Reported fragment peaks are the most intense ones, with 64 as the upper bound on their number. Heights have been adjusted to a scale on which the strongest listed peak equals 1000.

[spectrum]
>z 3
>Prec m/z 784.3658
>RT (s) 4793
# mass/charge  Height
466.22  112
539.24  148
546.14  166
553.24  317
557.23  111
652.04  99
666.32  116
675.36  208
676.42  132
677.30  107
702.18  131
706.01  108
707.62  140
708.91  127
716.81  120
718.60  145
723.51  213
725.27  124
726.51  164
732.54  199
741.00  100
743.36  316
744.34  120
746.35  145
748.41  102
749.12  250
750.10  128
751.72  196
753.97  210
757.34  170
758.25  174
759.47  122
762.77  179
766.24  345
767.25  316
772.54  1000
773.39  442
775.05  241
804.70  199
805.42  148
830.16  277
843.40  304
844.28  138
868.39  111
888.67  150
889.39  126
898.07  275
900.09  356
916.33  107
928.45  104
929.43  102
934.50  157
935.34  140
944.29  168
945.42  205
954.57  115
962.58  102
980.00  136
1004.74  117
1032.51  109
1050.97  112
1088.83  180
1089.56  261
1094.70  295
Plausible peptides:
1) DNLTLWTSDITEDTAEEEIR - 90%
Elemental formula: C99H155N25O41 | Intensity explained: 15% | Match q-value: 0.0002 | Order not shown by the fragments: D1-T4, T7-E12, D13-T14, I19-R20
Interpreted peaks:
- b5-H2O, 539.24
- y4, 546.14
- b5, 557.23
- y5, 675.36
- b6, 743.36
- b6 isotope, 744.34
- y6, 746.35
- y15²⁺, 898.07
- y16²⁺, 954.57
- y8, 962.58
- b18²⁺, 1032.51

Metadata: The proteins had been digested by trypsin. The method of fragmentation was CID. Fragment m/z values are accurate only to about 0.5.